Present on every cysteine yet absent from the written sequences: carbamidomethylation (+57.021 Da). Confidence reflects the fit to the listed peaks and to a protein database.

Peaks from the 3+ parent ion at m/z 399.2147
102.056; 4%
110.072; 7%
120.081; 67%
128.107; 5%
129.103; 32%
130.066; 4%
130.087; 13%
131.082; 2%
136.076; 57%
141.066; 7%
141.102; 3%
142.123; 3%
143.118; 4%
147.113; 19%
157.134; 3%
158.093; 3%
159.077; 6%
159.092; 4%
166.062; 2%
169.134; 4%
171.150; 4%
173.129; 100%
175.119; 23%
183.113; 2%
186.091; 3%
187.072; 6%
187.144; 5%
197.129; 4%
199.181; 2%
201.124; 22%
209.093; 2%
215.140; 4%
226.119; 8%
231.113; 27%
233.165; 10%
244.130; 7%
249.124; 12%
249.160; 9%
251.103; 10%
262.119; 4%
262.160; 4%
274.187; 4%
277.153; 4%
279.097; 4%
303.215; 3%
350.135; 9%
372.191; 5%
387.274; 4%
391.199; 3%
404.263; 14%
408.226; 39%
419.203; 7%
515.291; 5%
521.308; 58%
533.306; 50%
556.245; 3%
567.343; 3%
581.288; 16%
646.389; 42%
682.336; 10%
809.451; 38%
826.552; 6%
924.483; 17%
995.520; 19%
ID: SLADYLETKR, probability 99%
Chemical formula: C52H86N14O18; Monoisotopic mass: 1194.6245 Da; Bonds covered: 8 of 9; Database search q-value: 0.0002; Source protein: Dynein heavy chain, putative (Tb11.02.0760, Q386I6); Measured neutral mass: 1194.622 Da; Stretches of unproven order: S1-L2
Assigned peaks: y1 +R = 175.119, y2 +K = 303.215, y3 +T = 404.263, y4 +E = 533.306, y5 +L = 646.389, y6 +Y = 809.451, y7 +D = 924.483, y8 +A = 995.520, b2 +SL = 201.124, y1-NH3 = 158.093, y4-H2O = 515.291, b2-H2O = 183.113, a2 = 173.129, internal AD-CO = 159.077, internal AD = 187.072, internal YL-CO = 249.160, internal DY-CO = 251.103, internal YL = 277.153, internal DY = 279.097, internal ADY = 350.135, immonium E = 102.056, immonium Y = 136.076

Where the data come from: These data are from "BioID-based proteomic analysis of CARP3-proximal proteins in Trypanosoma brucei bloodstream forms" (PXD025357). Source organism: Trypanosoma brucei. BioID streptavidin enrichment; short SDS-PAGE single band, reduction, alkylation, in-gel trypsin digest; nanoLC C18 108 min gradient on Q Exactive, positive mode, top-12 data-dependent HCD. Experimental condition: material: cells; time: bloodstream form. The digestion used trypsin. Instrument of acquisition: Q Exactive. Fragment m/z values are singly charged equivalents where a charge could be assigned, and as recorded otherwise.